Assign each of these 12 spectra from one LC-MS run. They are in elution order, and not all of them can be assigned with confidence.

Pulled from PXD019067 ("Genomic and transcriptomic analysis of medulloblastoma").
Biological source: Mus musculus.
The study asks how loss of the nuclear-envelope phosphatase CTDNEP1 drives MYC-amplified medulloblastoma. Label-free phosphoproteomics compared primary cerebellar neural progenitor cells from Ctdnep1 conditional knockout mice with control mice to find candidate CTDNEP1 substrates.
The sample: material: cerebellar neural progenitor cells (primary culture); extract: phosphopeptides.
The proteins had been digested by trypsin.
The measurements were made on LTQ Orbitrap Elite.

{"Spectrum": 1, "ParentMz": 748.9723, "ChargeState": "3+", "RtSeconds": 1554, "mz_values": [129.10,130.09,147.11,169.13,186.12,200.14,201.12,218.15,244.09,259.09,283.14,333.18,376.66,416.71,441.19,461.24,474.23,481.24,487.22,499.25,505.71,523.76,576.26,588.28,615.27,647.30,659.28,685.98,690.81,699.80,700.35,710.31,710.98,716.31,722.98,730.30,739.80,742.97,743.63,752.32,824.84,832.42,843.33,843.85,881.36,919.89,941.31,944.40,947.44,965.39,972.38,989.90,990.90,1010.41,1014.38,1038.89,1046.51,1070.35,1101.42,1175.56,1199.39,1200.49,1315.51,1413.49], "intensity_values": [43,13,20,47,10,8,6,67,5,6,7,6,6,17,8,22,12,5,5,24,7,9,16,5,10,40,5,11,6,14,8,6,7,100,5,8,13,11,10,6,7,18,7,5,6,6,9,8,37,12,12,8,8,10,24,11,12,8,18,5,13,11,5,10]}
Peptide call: S(+79.97)RC(+57.02)LTY(+79.97)EVEVNNTQTDR (possible); else S(+79.97)RC(+57.02)LT(+79.97)YEVEVNNTQTDR (unlikely); else SRC(+57.02)LT(+79.97)Y(+79.97)EVEVNNTQTDR (unlikely)
Precursor neutral mass: 2243.895 Da
Assigned peaks for the leading candidate: [(947.44, "y8"), (474.23, "y8++"), (1175.56, "y10"), (588.28, "y10++"), (824.84, "y13++"), (716.31, "precursor-H3PO4+++"), (742.97, "precursor-H2O+++")]

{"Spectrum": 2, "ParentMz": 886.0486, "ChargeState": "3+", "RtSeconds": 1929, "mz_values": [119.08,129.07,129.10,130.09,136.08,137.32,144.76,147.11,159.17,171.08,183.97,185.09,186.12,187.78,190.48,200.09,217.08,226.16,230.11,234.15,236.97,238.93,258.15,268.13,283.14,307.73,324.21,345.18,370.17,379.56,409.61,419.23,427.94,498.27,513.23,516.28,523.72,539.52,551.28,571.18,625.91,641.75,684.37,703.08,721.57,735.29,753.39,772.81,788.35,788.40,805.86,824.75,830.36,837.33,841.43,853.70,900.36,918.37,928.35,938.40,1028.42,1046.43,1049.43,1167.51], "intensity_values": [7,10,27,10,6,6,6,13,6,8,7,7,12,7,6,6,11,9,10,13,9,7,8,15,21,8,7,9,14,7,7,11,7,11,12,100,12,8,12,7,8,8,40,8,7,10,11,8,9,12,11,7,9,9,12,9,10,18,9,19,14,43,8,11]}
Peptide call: TDGKEEEEQPSTSATQSS(+79.97)PAPGQSK (probable)
Mass error: +2.1 ppm; Precursor neutral mass: 2655.124 Da
Assigned peaks: [(147.11, "y1"), (234.15, "y2"), (419.23, "y4"), (516.28, "y5"), (684.37, "y7"), (938.40, "y9"), (1167.51, "y11"), (805.86, "y16++"), (217.08, "b2"), (918.37, "b8"), (1046.43, "b9"), (523.72, "b9++"), (129.10, "y1-H2O"), (130.09, "y1-NH3"), (345.18, "y3-NH3"), (498.27, "y5-H2O"), (753.39, "y8-H3PO4"), (1049.43, "y10-NH3"), (513.23, "b5-H2O"), (900.36, "b8-H2O"), (1028.42, "b9-H2O"), (185.09, "internal PS"), (186.12, "internal GK"), (230.11, "internal TQ"), (258.15, "internal KE"), (283.14, "internal PGQ"), (370.17, "internal PGQS")]

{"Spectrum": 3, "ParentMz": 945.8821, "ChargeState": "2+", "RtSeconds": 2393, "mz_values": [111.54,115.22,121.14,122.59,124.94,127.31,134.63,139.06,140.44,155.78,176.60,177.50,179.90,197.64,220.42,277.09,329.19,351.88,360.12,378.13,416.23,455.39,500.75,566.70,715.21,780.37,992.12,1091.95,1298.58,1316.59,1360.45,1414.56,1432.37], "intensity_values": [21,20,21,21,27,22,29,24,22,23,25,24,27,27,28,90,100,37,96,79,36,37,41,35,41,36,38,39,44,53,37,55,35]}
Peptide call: M(+15.99)ETVSNASSSSNPS(+79.97)SPGR (unlikely); else M(+15.99)ETVSNASS(+79.97)SSNPSSPGR (unlikely); else M(+15.99)ETVSNAS(+79.97)SSSNPSSPGR (unlikely); else M(+15.99)ETVSNASSSS(+79.97)NPSSPGR (unlikely)
Precursor neutral mass: 1889.750 Da
Assigned peaks for the leading candidate: [(329.19, "y3"), (416.23, "y4"), (1414.56, "y14"), (277.09, "b2"), (378.13, "b3"), (1316.59, "y14-H3PO4"), (360.12, "b3-H2O")]

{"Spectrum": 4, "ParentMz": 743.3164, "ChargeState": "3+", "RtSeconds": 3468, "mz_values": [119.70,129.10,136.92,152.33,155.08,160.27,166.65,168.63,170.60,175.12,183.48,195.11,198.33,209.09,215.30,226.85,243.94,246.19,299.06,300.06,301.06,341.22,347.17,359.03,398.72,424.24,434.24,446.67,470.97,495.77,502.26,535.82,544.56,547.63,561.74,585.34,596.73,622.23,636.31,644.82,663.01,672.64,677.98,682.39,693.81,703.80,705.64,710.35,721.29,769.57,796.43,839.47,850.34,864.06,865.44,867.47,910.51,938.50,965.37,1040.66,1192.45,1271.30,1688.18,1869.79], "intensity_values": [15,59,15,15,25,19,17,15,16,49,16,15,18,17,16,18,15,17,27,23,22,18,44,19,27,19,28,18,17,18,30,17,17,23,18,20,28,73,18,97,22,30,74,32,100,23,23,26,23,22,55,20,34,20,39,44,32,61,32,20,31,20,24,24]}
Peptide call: TVRPEVNAAAS(+79.97)SDEVC(+57.02)DGDR (likely); else TVRPEVNAAASS(+79.97)DEVC(+57.02)DGDR (unlikely)
Precursor neutral mass: 2226.927 Da
Assigned peaks for the leading candidate: [(175.12, "y1"), (347.17, "y3"), (622.23, "y5"), (721.29, "y6"), (850.34, "y7"), (965.37, "y8"), (682.39, "b6"), (796.43, "b7"), (398.72, "b7++"), (867.47, "b8"), (434.24, "b8++"), (938.50, "b9"), (1192.45, "y11-H3PO4"), (596.73, "y11-H3PO4++"), (839.47, "a8"), (910.51, "a9")]

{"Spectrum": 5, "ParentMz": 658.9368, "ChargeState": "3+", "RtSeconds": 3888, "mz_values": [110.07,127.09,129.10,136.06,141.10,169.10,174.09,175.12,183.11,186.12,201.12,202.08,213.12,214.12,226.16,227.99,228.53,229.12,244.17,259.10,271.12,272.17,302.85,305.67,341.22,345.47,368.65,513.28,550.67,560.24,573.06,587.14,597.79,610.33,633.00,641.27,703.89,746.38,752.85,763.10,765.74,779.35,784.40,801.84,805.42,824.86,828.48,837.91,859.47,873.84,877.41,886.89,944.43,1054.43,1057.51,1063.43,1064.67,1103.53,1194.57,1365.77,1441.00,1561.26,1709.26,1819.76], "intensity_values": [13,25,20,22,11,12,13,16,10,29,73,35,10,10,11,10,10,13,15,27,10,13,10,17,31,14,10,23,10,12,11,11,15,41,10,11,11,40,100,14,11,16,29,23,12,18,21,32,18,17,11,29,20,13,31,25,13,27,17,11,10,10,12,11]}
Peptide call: DLGNC(+57.02)SDVDNHEPT(+79.97)PPK (unlikely); else DLGNC(+57.02)S(+79.97)DVDNHEPTPPK (unlikely)
Precursor neutral mass: 1973.789 Da
Assigned peaks for the leading candidate: [(244.17, "y2"), (341.22, "y3"), (873.84, "y15++"), (229.12, "b2"), (129.10, "y1-H2O"), (226.16, "y2-H2O"), (824.86, "y15-H3PO4++"), (201.12, "a2"), (110.07, "immonium H")]

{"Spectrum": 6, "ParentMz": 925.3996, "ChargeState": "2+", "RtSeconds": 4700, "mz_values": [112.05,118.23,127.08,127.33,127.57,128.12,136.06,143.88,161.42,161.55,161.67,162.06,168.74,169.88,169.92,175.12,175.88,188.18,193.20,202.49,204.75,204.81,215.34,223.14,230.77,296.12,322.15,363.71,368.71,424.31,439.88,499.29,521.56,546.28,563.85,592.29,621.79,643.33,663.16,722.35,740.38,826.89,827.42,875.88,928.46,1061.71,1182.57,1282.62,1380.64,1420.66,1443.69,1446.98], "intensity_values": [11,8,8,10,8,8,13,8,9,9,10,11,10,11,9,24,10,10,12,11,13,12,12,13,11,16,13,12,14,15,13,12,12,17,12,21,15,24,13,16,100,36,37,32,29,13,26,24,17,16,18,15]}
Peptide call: GGAAGSS(+79.97)PEQTSPPGGAWR (likely); else GGAAGS(+79.97)SPEQTSPPGGAWR (unlikely)
Precursor neutral mass: 1848.785 Da
Assigned peaks for the leading candidate: [(175.12, "y1"), (546.28, "y5"), (643.33, "y6"), (740.38, "y7"), (827.42, "y8"), (928.46, "y9"), (1282.62, "y12")]

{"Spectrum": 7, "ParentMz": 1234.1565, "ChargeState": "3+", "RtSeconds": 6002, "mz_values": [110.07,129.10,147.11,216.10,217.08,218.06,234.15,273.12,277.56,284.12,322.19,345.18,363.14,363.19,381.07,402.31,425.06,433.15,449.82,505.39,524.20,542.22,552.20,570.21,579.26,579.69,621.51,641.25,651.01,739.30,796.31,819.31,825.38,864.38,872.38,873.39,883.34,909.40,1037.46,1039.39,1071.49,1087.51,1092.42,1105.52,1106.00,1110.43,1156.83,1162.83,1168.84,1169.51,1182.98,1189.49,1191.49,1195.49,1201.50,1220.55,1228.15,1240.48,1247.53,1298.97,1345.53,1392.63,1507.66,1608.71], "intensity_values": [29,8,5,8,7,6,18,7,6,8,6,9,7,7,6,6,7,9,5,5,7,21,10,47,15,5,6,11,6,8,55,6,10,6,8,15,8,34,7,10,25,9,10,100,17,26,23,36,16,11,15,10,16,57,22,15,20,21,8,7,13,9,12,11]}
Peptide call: SQGC(+57.02)HPESSS(+79.97)APSS(+79.97)PDALHTDTADPVLGC(+57.02)SEESK (possible); else SQGC(+57.02)HPESSSAPS(+79.97)S(+79.97)PDALHTDTADPVLGC(+57.02)SEESK (unlikely); else SQGC(+57.02)HPESS(+79.97)SAPSS(+79.97)PDALHTDTADPVLGC(+57.02)SEESK (unlikely)
Precursor neutral mass: 3699.448 Da
Assigned peaks for the leading candidate: [(147.11, "y1"), (234.15, "y2"), (363.19, "y3"), (579.26, "y5"), (739.30, "y6"), (909.40, "y8"), (1105.52, "y10"), (1220.55, "y11"), (1392.63, "y13"), (1507.66, "y14"), (1608.71, "y15"), (873.39, "y16++"), (1071.49, "y20++"), (216.10, "b2"), (273.12, "b3"), (433.15, "b4"), (570.21, "b5"), (796.31, "b7"), (883.34, "b8"), (129.10, "y1-H2O"), (345.18, "y3-H2O"), (1087.51, "y10-H2O"), (864.38, "y16-H2O++"), (1106.00, "y21-H3PO4++"), (1189.49, "y22-H2O++"), (552.20, "b5-H2O"), (1039.39, "b10-H3PO4"), (1110.43, "b11-H3PO4"), (542.22, "a5"), (1201.50, "precursor-H3PO4+++"), (1228.15, "precursor-H2O+++"), (217.08, "internal ES"), (218.06, "internal GC(+57.02)"), (284.12, "internal PDA"), (322.19, "internal ALH"), (110.07, "immonium H")]

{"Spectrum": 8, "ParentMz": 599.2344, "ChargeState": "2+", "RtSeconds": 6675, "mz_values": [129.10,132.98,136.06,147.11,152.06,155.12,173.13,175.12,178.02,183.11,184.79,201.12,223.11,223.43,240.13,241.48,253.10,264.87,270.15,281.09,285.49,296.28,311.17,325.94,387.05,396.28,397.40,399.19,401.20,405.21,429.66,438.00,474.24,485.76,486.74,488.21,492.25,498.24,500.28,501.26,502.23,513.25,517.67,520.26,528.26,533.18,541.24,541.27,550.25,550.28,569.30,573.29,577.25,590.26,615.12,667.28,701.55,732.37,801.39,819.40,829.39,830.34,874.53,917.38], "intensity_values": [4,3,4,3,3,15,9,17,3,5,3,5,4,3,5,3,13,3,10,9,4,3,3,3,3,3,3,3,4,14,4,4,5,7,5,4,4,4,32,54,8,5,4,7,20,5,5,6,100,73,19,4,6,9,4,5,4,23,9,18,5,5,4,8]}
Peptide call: S(+79.97)LSYS(+79.97)PVER (confident)
Mass error: +2.2 ppm; Precursor neutral mass: 1196.454 Da
Assigned peaks: [(175.12, "y1"), (500.28, "y4"), (667.28, "y5"), (830.34, "y6"), (917.38, "y7"), (281.09, "b2"), (569.30, "y5-H3PO4"), (732.37, "y6-H3PO4"), (819.40, "y7-H3PO4"), (183.11, "b2-H3PO4"), (270.15, "b3-H3PO4"), (253.10, "a2"), (550.25, "precursor-H3PO4++"), (173.13, "internal LS-CO"), (201.12, "internal LS")]

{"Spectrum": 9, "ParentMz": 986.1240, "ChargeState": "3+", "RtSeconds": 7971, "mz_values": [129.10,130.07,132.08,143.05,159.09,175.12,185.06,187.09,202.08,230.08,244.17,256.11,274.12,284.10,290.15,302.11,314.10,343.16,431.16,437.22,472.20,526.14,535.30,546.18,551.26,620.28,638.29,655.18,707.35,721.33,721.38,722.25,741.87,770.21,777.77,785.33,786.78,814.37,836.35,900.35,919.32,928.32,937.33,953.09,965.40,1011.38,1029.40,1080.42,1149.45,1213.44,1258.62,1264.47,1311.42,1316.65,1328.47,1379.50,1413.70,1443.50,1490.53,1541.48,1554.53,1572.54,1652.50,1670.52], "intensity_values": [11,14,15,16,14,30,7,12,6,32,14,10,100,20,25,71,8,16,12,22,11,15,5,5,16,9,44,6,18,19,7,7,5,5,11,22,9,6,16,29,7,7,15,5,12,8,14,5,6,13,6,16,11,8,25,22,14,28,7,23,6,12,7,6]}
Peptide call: NDIEWGVLHQPSS(+79.97)PPAGSEESTWKPK (probable)
Mass error: +2.1 ppm; Precursor neutral mass: 2955.350 Da
Assigned peaks: [(244.17, "y2"), (1316.65, "y12"), (1413.70, "y13"), (707.35, "y13++"), (230.08, "b2"), (343.16, "b3"), (472.20, "b4"), (814.37, "b7"), (129.10, "y1-H2O"), (741.87, "y14-H3PO4++"), (1258.62, "y23-H3PO4++"), (202.08, "a2"), (159.09, "immonium W")]

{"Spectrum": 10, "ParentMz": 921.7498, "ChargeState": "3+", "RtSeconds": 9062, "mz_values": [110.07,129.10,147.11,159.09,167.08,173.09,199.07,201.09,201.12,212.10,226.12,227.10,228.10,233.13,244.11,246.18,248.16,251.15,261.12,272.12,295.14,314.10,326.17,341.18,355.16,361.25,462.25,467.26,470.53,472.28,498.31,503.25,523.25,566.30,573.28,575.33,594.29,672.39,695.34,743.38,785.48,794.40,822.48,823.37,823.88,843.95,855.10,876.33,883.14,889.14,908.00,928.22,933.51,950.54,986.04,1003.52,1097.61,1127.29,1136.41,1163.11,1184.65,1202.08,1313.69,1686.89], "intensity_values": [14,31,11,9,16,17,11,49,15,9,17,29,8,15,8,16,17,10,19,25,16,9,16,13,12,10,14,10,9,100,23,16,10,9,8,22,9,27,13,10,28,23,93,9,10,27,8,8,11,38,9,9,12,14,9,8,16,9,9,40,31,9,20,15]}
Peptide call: AEALS(+79.97)SLHGDDQDSEDEVLTVPEVK (unlikely); else AEALSS(+79.97)LHGDDQDSEDEVLTVPEVK (unlikely); else AEALSSLHGDDQDS(+79.97)EDEVLTVPEVK (unlikely)
Precursor neutral mass: 2762.228 Da
Assigned peaks for the leading candidate: [(147.11, "y1"), (246.18, "y2"), (472.28, "y4"), (672.39, "y6"), (785.48, "y7"), (201.09, "b2"), (272.12, "b3"), (129.10, "y1-H2O"), (173.09, "a2"), (326.17, "internal VPE"), (110.07, "immonium H")]

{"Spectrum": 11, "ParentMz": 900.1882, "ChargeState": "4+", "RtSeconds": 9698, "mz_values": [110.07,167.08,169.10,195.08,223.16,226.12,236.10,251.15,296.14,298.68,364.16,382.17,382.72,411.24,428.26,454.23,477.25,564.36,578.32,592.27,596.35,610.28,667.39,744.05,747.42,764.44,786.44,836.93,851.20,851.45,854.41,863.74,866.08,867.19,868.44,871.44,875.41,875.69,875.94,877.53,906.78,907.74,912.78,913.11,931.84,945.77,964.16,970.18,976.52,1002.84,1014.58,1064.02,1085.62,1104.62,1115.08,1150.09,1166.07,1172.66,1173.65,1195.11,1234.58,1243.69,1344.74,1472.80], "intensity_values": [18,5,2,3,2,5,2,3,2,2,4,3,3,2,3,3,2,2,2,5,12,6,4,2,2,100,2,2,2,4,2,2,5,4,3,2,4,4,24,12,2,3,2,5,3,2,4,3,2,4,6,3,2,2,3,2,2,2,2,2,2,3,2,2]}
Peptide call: SS(+79.97)PQLDPLRKS(+79.97)PTMEQAVQTASAHLPAPAPVGR (possible); else S(+79.97)SPQLDPLRKS(+79.97)PTMEQAVQTASAHLPAPAPVGR (possible)
Precursor neutral mass: 3596.724 Da
Assigned peaks for the leading candidate: [(428.26, "y4"), (596.35, "y6"), (298.68, "y6++"), (667.39, "y7"), (764.44, "y8"), (382.72, "y8++"), (877.53, "y9"), (1014.58, "y10"), (1085.62, "y11"), (1172.66, "y12"), (1243.69, "y13"), (1344.74, "y14"), (1472.80, "y15"), (786.44, "y16++"), (1115.08, "y22++"), (964.16, "y27+++"), (907.74, "b24+++"), (411.24, "y4-NH3"), (747.42, "y8-NH3"), (578.32, "y12-NH3++"), (382.17, "b4-H3PO4"), (610.28, "b6-H3PO4"), (976.52, "b9-H3PO4"), (1104.62, "b10-H3PO4"), (875.69, "precursor-H3PO4++++"), (169.10, "internal PA"), (223.16, "internal HL-CO"), (226.12, "internal PQ"), (251.15, "internal HL"), (296.14, "internal SAH"), (454.23, "internal PQLD"), (110.07, "immonium H")]

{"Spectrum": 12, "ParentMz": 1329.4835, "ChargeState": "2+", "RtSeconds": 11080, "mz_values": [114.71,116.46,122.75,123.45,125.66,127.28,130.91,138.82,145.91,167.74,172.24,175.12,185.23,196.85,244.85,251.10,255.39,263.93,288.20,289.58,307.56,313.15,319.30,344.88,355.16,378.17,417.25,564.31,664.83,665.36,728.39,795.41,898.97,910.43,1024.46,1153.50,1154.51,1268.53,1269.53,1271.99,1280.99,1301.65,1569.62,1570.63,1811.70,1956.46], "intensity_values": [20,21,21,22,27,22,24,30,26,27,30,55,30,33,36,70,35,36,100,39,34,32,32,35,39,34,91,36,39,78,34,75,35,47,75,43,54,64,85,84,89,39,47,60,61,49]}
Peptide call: DYGDGELS(+79.97)GDGDEDEDDETFELR (likely); else DY(+79.97)GDGELSGDGDEDEDDETFELR (unlikely)
Precursor neutral mass: 2656.952 Da
Assigned peaks for the leading candidate: [(175.12, "y1"), (288.20, "y2"), (417.25, "y3"), (564.31, "y4"), (665.36, "y5"), (1024.46, "y8"), (1153.50, "y9"), (1268.53, "y10"), (1569.62, "y13"), (251.10, "a2"), (378.17, "internal ETF"), (1154.51, "y9 isotope"), (1269.53, "y10 isotope"), (1570.63, "y13 isotope")]